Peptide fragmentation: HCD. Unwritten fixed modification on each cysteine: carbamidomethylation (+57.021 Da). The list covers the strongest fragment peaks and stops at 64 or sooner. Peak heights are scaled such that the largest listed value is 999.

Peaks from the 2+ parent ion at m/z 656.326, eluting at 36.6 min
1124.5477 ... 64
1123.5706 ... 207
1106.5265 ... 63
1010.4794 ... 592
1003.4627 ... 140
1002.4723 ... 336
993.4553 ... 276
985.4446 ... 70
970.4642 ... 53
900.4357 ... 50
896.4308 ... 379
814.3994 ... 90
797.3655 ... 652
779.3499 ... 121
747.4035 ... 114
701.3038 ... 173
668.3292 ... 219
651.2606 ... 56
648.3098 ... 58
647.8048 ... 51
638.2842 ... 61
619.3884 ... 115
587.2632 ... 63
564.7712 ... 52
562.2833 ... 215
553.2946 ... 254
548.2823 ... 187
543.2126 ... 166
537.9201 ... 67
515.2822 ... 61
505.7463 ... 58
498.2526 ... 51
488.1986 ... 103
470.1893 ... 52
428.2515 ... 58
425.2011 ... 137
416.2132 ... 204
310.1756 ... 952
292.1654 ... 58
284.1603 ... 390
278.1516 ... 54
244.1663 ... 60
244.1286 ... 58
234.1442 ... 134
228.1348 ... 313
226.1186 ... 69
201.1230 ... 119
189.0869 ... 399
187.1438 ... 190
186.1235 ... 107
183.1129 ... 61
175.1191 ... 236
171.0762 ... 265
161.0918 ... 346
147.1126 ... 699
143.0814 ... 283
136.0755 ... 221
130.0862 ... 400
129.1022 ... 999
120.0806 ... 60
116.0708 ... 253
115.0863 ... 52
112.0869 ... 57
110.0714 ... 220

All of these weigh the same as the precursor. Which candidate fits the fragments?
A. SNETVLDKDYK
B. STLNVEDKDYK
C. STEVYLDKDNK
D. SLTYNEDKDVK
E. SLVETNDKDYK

B, sequence STLNVEDKDYK.

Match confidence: 0.99
Assignments: 129.1022 -> y1-H2O+; 130.0862 -> y1-NH3+; 136.0755 -> immonium Y; 147.1126 -> y1+; 161.0918 -> a2+; 171.0762 -> b2-H2O+; 189.0869 -> b2+; 228.1348 -> internal LN; 244.1286 -> internal DK; 284.1603 -> b3-H2O+; 292.1654 -> y2-H2O+; 310.1756 -> y2+; 416.2132 -> b4+; 425.2011 -> y3+; 428.2515 -> internal TLNV; 488.1986 -> internal EDKD; 498.2526 -> b5-NH3+; 505.7463 -> y8++; 515.2822 -> b5+; 553.2946 -> y4+; 562.2833 -> y9++; 647.8048 -> precursor-NH3++; 648.3098 -> precursor-NH3++ M+1; 668.3292 -> y5+; 779.3499 -> y6-H2O+; 797.3655 -> y6+; 896.4308 -> y7+; 985.4446 -> b9-NH3+; 993.4553 -> y8-NH3+; 1002.4723 -> b9+; 1010.4794 -> y8+; 1106.5265 -> y9-NH3+; 1123.5706 -> y9+